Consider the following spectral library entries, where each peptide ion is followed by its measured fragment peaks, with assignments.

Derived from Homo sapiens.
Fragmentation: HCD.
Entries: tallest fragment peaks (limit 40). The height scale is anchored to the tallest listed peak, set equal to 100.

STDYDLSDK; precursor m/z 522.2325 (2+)
855.3718   100% = y7
740.3438   58% = y6
161.0920   55% = a2
116.0709   54%
189.0869   49% = b2
143.0815   47%
136.0758   39% = Y immonium
171.0763   33% = b2-H2O
577.2809   33% = y5
349.1717   32% = y3
102.0553   29%
147.1127   28% = y1
129.1023   26% = y1-H2O
462.2558   26% = y4
286.1026   24% = b3-H2O
237.1232   21%
262.1393   20% = y2
394.1251   19% = int. DYD
741.3582   19%
217.0816   18% = int. TD
187.1077   18%
130.0862   16% = y1-NH3
307.1422   14%
199.0705   13% = int. TD-H2O
251.1023   12%
513.2228   11% = precursor-H2O^2
241.0811   10%
301.0596   10%
300.0612   10%
120.0809   9%
201.1235   9% = int. LS
781.2985   9%
299.0606   9%
777.3962   8%
304.1136   8% = b3
565.2247   8%
694.2665   8%
302.0587   8%
110.0716   7%
245.0764   7%
Probability: 99%